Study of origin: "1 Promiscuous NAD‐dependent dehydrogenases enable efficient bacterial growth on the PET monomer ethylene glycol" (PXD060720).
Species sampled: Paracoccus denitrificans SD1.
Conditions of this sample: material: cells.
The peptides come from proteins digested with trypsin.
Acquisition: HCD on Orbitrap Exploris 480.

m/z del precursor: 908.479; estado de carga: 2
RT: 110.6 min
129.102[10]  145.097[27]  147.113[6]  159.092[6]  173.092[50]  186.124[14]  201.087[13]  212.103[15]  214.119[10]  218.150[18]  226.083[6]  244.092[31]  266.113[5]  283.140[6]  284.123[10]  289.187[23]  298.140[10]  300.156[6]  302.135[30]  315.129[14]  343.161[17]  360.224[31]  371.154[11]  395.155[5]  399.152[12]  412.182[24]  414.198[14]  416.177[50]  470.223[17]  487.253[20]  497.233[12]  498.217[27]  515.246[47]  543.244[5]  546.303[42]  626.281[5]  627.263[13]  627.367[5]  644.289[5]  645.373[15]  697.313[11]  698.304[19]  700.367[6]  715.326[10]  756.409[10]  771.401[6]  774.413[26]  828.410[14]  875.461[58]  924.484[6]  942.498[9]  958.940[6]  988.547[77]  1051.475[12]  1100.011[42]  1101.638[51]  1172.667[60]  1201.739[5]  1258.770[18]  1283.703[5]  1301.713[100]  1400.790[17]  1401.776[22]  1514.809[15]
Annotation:
  129.102 y1-18
  145.097 a2
  147.113 y1
  159.092 imm(W)
  173.092 b2
  186.124 internal NV-28
  201.087 internal AE
  214.119 internal NV
  218.150 y2
  226.083 internal EN-18
  244.092 internal EN
  284.123 b3-18
  289.187 y3
  300.156 internal VEA
  302.135 b3
  315.129 internal AEN
  343.161 internal ENV
  360.224 y4
  399.152 b4-17
  414.198 internal AENV
  416.177 b4
  487.253 a5
  497.233 b5-18
  498.217 b5-17
  515.246 b5
  546.303 y5
  626.281 b6-18
  627.263 b6-17
  644.289 b6
  645.373 y6
  697.313 b7-18
  698.304 b7-17
  715.326 b7
  756.409 y7-18
  774.413 y7
  828.410 b8
  875.461 y8
  988.547 y9
  1101.638 y10
  1172.667 y11
  1283.703 y12-18
  1301.713 y12
  1400.790 y13
  1514.809 y14
Likeliest peptide: TAENVEALLTEVWAAAK
Confidence in the match: 99%
Modifications: none | Matched intensity: 82% | Cleavages seen: 15 of 16 | Protein: Peptidyl-dipeptidase Dcp, Metallo peptidase, MEROPS family M03A (Pden_1944, A1B3E3) | Species: Paracoccus denitrificans | Precursor neutral mass: 1814.943 Da